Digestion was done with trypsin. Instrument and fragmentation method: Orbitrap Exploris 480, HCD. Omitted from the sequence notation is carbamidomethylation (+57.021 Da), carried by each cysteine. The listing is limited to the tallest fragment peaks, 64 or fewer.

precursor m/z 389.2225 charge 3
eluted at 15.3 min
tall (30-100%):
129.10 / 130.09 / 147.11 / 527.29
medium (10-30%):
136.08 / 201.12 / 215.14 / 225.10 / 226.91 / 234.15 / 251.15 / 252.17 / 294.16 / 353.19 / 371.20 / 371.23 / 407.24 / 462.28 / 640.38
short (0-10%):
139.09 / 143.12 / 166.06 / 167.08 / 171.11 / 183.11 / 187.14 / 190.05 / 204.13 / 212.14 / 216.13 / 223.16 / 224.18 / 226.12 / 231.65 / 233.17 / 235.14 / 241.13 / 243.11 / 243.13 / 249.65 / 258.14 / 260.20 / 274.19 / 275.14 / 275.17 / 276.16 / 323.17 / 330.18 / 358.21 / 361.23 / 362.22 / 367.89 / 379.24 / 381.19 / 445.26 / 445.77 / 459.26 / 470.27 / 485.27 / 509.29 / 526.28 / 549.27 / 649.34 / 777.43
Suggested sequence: M[Oxidation]KIHLGVHSK (very strong, 99%)
Mods: oxidation on M1; Monoisotopic mass: 1164.6437 Da; Precursor mass error: +1.6 ppm; Share of listed intensity explained: 55%; Bond coverage: 8 of 9; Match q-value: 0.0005; Stretches of unproven order: M1-K2
Annotated peaks:
m/z 129.10: y1-18
m/z 147.11: y1
m/z 130.09: y1-17
m/z 527.29: y5
m/z 234.15: y2
m/z 371.20: y3
m/z 640.38: y6
m/z 407.24: int(HLGV)
m/z 294.16: int(GVH)
m/z 353.19: y3-18
m/z 462.28: b4-64
m/z 216.13: y2-18
m/z 212.14: b2-64
m/z 526.28: b4
m/z 777.43: y7
m/z 379.24: int(KIH)
m/z 381.19: int(GVHS)
m/z 445.77: y8(2+)
m/z 367.89: prec-64(3+)
m/z 509.29: y5-18
m/z 470.27: y4